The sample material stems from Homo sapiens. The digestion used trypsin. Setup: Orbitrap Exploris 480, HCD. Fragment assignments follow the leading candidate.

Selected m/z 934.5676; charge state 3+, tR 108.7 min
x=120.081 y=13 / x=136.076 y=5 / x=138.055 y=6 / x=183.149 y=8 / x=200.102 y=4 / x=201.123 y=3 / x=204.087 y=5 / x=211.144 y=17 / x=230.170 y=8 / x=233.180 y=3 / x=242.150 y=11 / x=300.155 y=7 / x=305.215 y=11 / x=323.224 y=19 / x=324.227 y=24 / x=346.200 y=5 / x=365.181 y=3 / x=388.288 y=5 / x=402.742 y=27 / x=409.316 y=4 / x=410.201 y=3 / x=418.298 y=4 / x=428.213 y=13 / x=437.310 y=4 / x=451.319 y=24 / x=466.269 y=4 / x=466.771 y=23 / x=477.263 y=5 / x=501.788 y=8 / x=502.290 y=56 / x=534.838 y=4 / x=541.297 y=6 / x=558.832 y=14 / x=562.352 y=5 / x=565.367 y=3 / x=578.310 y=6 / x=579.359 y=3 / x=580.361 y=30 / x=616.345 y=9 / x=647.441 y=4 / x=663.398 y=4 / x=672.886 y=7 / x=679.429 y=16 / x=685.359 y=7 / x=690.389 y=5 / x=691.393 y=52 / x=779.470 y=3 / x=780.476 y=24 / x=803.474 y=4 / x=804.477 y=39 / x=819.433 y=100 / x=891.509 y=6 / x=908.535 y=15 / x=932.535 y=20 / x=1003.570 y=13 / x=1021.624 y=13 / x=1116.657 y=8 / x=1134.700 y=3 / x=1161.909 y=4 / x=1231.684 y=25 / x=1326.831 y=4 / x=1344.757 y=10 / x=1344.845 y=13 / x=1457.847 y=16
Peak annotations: 183.149 int. LP-CO | 200.102 int. QA | 201.123 int. TV | 211.144 int. LP | 242.150 int. LQ | 300.155 int. ALD | 305.215 whole tag | 324.227 int. LLP | 428.213 int. QALD | 437.310 int. LLPL | 451.319 y1 | 477.263 b2 | 562.352 y2-H2O | 565.367 int. PLLIQ | 578.310 b3 | 580.361 y2 | 663.398 a4 | 679.429 y3 | 691.393 b4 | 780.476 y4 | 804.477 b5 | 891.509 y5-NH3 | 908.535 y5 | 932.535 b6 | 1003.570 b7 | 1021.624 y6 | 1116.657 b8 | 1134.700 y7 | 1231.684 b9 | 1326.831 y9-H2O | 1344.757 b10 | 1344.845 y9 | 1457.847 b11
Assignment: (+304.21)-GDTLLQALDLLPLLIQTVEK(+304.21) (confident, 99%)
Modifications: a TMTpro tag on the N-terminus and a TMTpro tag on K20
Molecular formula: C116[13C]14H223N25[15N]4O37
Theoretical neutral mass: 2800.6811 Da
Precursor mass error: -0.0 ppm
Share of listed intensity explained: 55%
Bond coverage: 17 of 19
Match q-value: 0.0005
Protein match: Stalled ribosome sensor GCN1 (GCN1, Q92616)
Position in protein: 456-475
Precursor neutral mass: 2800.681 Da
Order taken from the database: G1-D2, P12-L13